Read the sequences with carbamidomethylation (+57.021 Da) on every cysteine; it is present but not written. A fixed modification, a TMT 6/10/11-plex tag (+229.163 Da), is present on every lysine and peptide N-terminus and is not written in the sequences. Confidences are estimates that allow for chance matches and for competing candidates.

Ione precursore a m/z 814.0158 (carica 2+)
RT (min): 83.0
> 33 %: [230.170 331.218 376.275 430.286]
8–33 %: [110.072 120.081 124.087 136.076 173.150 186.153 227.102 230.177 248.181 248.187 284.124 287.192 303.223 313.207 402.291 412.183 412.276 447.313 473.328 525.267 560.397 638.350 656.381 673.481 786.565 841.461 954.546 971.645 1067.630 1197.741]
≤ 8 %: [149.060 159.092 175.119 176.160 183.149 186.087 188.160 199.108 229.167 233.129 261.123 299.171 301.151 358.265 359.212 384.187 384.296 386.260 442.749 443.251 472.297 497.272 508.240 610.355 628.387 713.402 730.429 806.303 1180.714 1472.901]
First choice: TVPEGQIILAK
Estimated confidence: 0.99
Modified residues: only the fixed ones
Theoretical neutral mass: 1626.0122 Da
Taxon: Homo sapiens
Precursor neutral mass: 1626.017 Da
Matched peaks: 186.087 int(GQ), 199.108 int(PE-CO), 227.102 int(PE), 230.170 tag ion, 284.124 int(PEG), 299.171 int(GQI), 303.223 a1, 331.218 b1, 358.265 y1-H2O, 376.275 y1, 402.291 a2, 412.183 int(PEGQ), 412.276 b2-H2O, 430.286 b2, 447.313 y2, 525.267 int(PEGQI), 560.397 y3, 628.387 a4, 638.350 int(PEGQII), 656.381 b4, 673.481 y4, 713.402 b5, 786.565 y5, 841.461 b6, 954.546 b7, 971.645 y7, 1067.630 b8, 1180.714 b9, 1197.741 y9

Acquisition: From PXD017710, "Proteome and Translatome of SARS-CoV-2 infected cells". Species: Homo sapiens. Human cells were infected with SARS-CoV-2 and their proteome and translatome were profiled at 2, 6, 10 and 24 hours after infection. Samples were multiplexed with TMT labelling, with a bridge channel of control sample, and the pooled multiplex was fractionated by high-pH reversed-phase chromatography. The sample: run type: fraction series; material: cells; fraction: 5. The protease here was trypsin. Peptides were fragmented with HCD and the spectra were recorded on Q Exactive HF.